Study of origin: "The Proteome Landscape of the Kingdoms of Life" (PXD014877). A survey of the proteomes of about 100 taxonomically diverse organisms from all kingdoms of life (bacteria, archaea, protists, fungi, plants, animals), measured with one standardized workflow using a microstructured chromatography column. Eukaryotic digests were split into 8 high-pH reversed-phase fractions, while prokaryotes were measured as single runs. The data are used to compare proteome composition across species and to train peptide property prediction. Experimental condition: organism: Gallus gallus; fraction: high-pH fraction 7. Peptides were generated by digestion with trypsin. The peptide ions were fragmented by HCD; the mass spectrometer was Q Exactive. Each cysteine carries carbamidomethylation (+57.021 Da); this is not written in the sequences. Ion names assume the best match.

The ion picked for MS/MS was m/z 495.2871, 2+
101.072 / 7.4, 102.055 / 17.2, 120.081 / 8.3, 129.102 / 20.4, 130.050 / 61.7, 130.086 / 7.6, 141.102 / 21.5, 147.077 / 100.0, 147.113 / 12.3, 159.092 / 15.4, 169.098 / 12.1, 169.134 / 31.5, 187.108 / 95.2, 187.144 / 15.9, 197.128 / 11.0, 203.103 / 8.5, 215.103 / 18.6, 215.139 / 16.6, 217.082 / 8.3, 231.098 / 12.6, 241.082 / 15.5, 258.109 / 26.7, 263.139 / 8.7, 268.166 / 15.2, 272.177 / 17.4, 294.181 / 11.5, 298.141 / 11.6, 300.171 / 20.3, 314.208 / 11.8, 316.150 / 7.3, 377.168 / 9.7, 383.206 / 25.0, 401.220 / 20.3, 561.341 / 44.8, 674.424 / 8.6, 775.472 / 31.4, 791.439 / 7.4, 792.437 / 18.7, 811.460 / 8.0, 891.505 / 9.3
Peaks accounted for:
120.081  imm F
129.102  y1-H2O
130.086  y1-NH3
147.113  y1
187.108  a2
215.103  b2
268.166  PAV internal
294.181  y2
298.141  b3-H2O
314.208  VTL internal
316.150  b3
561.341  y5
674.424  y6
775.472  y7
Sequences that fit: {"N[Deamidated]VTLPAVFK": "secure, 98%"}
Precursor mass error: +0.3 ppm
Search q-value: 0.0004